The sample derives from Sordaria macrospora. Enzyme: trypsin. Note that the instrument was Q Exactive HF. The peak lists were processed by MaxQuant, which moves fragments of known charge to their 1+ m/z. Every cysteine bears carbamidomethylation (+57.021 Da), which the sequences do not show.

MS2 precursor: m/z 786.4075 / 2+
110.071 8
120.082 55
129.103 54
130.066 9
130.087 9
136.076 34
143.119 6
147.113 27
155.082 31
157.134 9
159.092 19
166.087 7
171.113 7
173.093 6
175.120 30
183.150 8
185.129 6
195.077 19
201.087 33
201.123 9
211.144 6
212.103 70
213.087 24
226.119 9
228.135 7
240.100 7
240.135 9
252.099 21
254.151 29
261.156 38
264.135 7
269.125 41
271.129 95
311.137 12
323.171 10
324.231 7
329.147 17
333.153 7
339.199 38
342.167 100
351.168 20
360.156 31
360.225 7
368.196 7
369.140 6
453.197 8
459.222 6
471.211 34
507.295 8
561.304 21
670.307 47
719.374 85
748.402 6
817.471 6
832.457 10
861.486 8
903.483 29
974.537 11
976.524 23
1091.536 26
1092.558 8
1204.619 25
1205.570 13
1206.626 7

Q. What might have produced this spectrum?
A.
  NPGVLDDLTMEVLR (prob. 99%)

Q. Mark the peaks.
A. 212.103 -> b2; 269.125 -> b3; 360.156 -> internal MEV; 175.120 -> y1; 254.151 -> internal PGV; 1091.536 -> y9; 1204.619 -> y10; 976.524 -> y8; 252.099 -> b3-NH3; 351.168 -> b4-NH3; 195.077 -> b2-NH3; 861.486 -> y7; 368.196 -> b4; 748.402 -> y6

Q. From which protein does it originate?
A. Coatomer subunit beta (SMACR_07343, A0A8S8ZH61), residues 311 to 324.